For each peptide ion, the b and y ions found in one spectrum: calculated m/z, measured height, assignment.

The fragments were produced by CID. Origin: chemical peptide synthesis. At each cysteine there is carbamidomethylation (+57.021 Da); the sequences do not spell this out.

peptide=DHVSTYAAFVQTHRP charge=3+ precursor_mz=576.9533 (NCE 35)
253.093 21.00 <b2>
255.643 2.00 <y4^2>
352.162 13.00 <b3>
369.206 4.00 <y6^2>
387.674 2.00 <b7^2>
409.231 2.00 <y3>
423.193 3.00 <b8^2>
439.194 2.00 <b4>
442.741 6.00 <y7^2>
478.259 4.00 <y8^2>
496.727 4.00 <b9^2>
510.278 18.99 <y4>
513.778 4.00 <y9^2>
540.241 4.00 <b5>
546.261 6.00 <b10^2>
595.309 6.00 <y10^2>
638.337 16.00 <y5>
645.833 8.00 <y11^2>
689.349 45.00 <y12^2>
703.305 2.00 <b6>
737.405 10.00 <y6>
738.883 100.00 <y13^2>
774.342 5.00 <b7>
807.413 2.00 <y14^2>
845.379 10.00 <b8>
884.474 5.00 <y7>
955.511 3.00 <y8>
992.447 5.00 <b9>
1026.548 1.00 <y9>
1091.516 1.00 <b10>
1219.574 1.00 <b11>

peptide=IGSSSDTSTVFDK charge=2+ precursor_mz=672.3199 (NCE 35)
258.145 14.00 <b3>
262.140 18.01 <y2>
345.177 18.01 <b4>
409.208 89.01 <y3>
432.209 6.00 <b5>
456.719 2.00 <y8^2>
500.235 4.00 <y9^2>
508.277 26.00 <y4>
543.751 8.00 <y10^2>
547.236 17.00 <b6>
587.267 5.00 <y11^2>
609.324 28.00 <y5>
615.778 3.00 <y12^2>
648.284 20.00 <b7>
696.356 40.99 <y6>
735.316 11.00 <b8>
797.404 48.00 <y7>
836.363 6.00 <b9>
912.431 64.99 <y8>
935.432 20.00 <b10>
999.463 100.00 <y9>
1082.500 10.00 <b11>
1086.495 37.01 <y10>
1197.527 14.00 <b12>

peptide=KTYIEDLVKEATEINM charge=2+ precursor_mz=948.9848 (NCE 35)
377.185 5.00 <y3>
393.213 2.00 <b3>
481.763 2.00 <b8^2>
506.228 10.00 <y4>
545.811 1.00 <b9^2>
574.305 4.00 <y10^2>
607.276 7.00 <y5>
610.332 5.00 <b10^2>
631.818 2.00 <y11^2>
635.340 13.00 <b5>
645.851 3.00 <b11^2>
678.313 6.00 <y6>
696.340 5.00 <y12^2>
750.367 30.00 <b6>
752.882 7.00 <y13^2>
760.896 18.99 <b13^2>
807.355 10.00 <y7>
817.438 89.01 <b14^2>
834.413 5.00 <y14^2>
863.451 28.00 <b7>
874.459 100.00 <b15^2>
884.937 12.00 <y15^2>
935.450 38.99 <y8>
962.519 83.01 <b8>
1034.519 18.01 <y9>
1090.614 18.99 <b9>
1147.603 20.00 <y10>
1219.657 16.00 <b10>
1262.630 14.00 <y11>
1290.694 33.01 <b11>
1391.672 24.00 <y12>
1504.756 6.00 <y13>
1520.784 22.00 <b13>
1633.868 15.00 <b14>
1667.820 6.00 <y14>
1768.867 4.00 <y15>

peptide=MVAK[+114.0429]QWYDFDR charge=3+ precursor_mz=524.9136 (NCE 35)
175.119 2.00 <y1>
231.116 15.00 <b2>
290.146 2.00 <y2>
302.153 3.00 <b3>
336.679 2.00 <b5^2>
358.156 5.00 <y5^2>
429.718 7.00 <b6^2>
437.214 9.00 <y3>
451.196 7.00 <y6^2>
511.250 9.00 <b7^2>
515.225 16.00 <y7^2>
544.291 3.00 <b4>
552.241 25.00 <y4>
568.763 3.00 <b8^2>
636.294 7.00 <y8^2>
642.297 1.00 <b9^2>
671.812 100.00 <y9^2>
672.350 70.02 <b5>
699.811 3.00 <b10^2>
715.305 17.00 <y5>
721.347 20.00 <y10^2>
858.429 3.00 <b6>
901.384 5.00 <y6>
1029.443 1.00 <y7>

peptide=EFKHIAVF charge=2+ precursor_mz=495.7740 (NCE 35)
166.086 100.00 <y1>
265.155 48.71 <y2>
277.118 15.38 <b2>
336.192 7.69 <y3>
357.719 7.69 <y6^2>
363.700 15.38 <b6^2>
405.213 87.16 <b3>
413.235 84.62 <b7^2>
431.253 23.07 <y7^2>
449.276 5.13 <y4>
542.272 2.56 <b4>
586.335 7.69 <y5>
655.356 17.94 <b5>
714.430 17.94 <y6>
726.393 41.02 <b6>
825.462 28.20 <b7>
861.498 2.56 <y7>

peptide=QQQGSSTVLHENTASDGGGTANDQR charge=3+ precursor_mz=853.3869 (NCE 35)
266.627 2.20 <y4^2>
303.178 16.48 <y2>
381.180 1.10 <y7^2>
385.183 1.10 <b3>
418.204 2.20 <y3>
438.202 2.20 <y9^2>
442.204 3.30 <b4>
495.715 4.39 <y10^2>
532.247 16.48 <y4>
533.767 2.20 <b10^2>
539.231 4.39 <y11^2>
574.750 4.39 <y12^2>
598.289 5.49 <b11^2>
603.284 19.78 <y5>
616.269 4.39 <b6>
625.274 5.49 <y13^2>
655.310 3.30 <b12^2>
682.295 6.59 <y14^2>
704.332 16.48 <y6>
705.834 6.59 <b13^2>
717.316 2.20 <b7>
741.353 4.39 <b14^2>
746.817 6.59 <y15^2>
761.354 21.97 <y7>
784.869 7.69 <b15^2>
815.346 18.68 <y16^2>
816.385 12.08 <b8>
818.375 26.37 <y8>
842.382 100.00 <b16^2>
870.893 2.20 <b17^2>
871.888 18.68 <y17^2>
875.397 49.44 <y9>
899.404 1.10 <b18^2>
921.422 6.59 <y18^2>
927.914 4.39 <b19^2>
929.469 5.49 <b9>
971.946 13.18 <y19^2>
978.438 4.39 <b20^2>
990.424 18.68 <y10>
1013.957 3.30 <b21^2>
1015.462 16.48 <y20^2>
1058.978 16.48 <y21^2>
1066.528 2.20 <b10>
1070.978 2.20 <b22^2>
1077.456 37.35 <y11>
1087.489 15.38 <y22^2>
1128.492 7.69 <b23^2>
1148.493 12.08 <y12>
1151.518 13.18 <y23^2>
1192.521 3.30 <b24^2>
1215.547 3.30 <y24^2>
1249.540 3.30 <y13>
1363.583 6.59 <y14>
1492.626 4.39 <y15>

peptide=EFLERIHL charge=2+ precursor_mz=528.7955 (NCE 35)
269.161 19.23 <y2>
277.118 11.54 <b2>
382.245 3.85 <y3>
390.740 15.38 <y6^2>
463.248 100.00 <b7^2>
464.274 46.14 <y7^2>
519.245 11.54 <b4>
538.346 15.38 <y4>
667.389 23.07 <y5>
675.346 3.85 <b5>
780.473 30.76 <y6>
788.430 23.07 <b6>
925.489 3.85 <b7>

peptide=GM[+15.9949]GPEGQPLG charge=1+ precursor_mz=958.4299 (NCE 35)
414.235 2.44 <y4>
488.181 9.75 <b5>
545.202 4.88 <b6>
673.261 100.00 <b7>
697.352 19.51 <y7>
754.373 68.31 <y8>
770.314 9.75 <b8>
883.398 85.35 <b9>

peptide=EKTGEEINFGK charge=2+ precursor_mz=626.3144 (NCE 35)
204.134 34.01 <y2>
258.145 9.00 <b2>
289.668 2.00 <y5^2>
351.203 100.00 <y3>
354.190 75.00 <y6^2>
359.193 2.00 <b3>
394.195 1.00 <b7^2>
416.214 2.00 <b4>
447.222 2.00 <y8^2>
465.246 8.00 <y4>
497.746 5.00 <y9^2>
524.751 9.00 <b9^2>
545.257 6.00 <b5>
553.262 9.00 <b10^2>
561.793 14.00 <y10^2>
578.330 7.00 <y5>
674.299 2.00 <b6>
707.372 3.00 <y6>
787.383 2.00 <b7>
893.436 3.00 <y8>
901.426 12.00 <b8>
994.484 1.00 <y9>
1048.495 12.00 <b9>
1105.516 8.00 <b10>
1122.579 2.00 <y10>

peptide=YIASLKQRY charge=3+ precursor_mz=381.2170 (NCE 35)
277.155 6.00 <b2>
338.705 3.00 <b6^2>
397.730 2.00 <y6^2>
433.248 100.00 <y7^2>
466.241 30.00 <y3>
489.790 15.00 <y8^2>

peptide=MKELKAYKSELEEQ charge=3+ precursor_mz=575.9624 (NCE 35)
260.143 4.00 <b2>
315.686 1.00 <b5^2>
351.204 2.00 <b6^2>
389.185 3.00 <b3>
432.736 2.00 <b7^2>
496.784 2.00 <b8^2>
502.269 4.00 <b4>
518.246 3.00 <y4>
540.299 2.00 <b9^2>
548.761 4.00 <y9^2>
604.821 4.00 <b10^2>
630.364 3.00 <b5>
661.363 18.99 <b11^2>
669.351 3.00 <y11^2>
701.401 7.00 <b6>
725.884 60.01 <b12^2>
734.320 15.00 <y6>
790.405 100.00 <b13^2>
797.920 6.00 <y13^2>
864.465 2.00 <b7>

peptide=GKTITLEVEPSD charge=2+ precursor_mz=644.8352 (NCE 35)
221.077 12.63 <y2>
318.130 93.70 <y3>
400.255 9.47 <b4>
447.172 25.27 <y4>
486.274 1.05 <b9^2>
501.303 6.32 <b5>
534.800 1.05 <b10^2>
546.241 10.53 <y5>
578.316 28.42 <b11^2>
614.387 49.46 <b6>
616.324 7.37 <y11^2>
675.283 32.64 <y6>
743.430 16.85 <b7>
788.367 8.42 <y7>
842.498 46.31 <b8>
889.415 13.68 <y8>
971.541 100.00 <b9>
1103.547 1.05 <y10>

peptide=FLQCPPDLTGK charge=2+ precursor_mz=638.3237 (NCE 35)
204.134 2.00 <y2>
261.160 9.00 <b2>
305.182 5.00 <y3>
364.203 14.00 <y7^2>
389.218 18.01 <b3>
418.266 6.00 <y4>
508.247 64.99 <y9^2>
533.293 2.00 <y5>
549.249 37.01 <b4>
564.790 4.00 <y10^2>
630.346 16.00 <y6>
727.398 100.00 <y7>
858.381 4.00 <b7>
887.429 64.01 <y8>
971.466 4.00 <b8>
1015.488 11.00 <y9>
1072.513 6.00 <b9>
1129.535 2.00 <b10>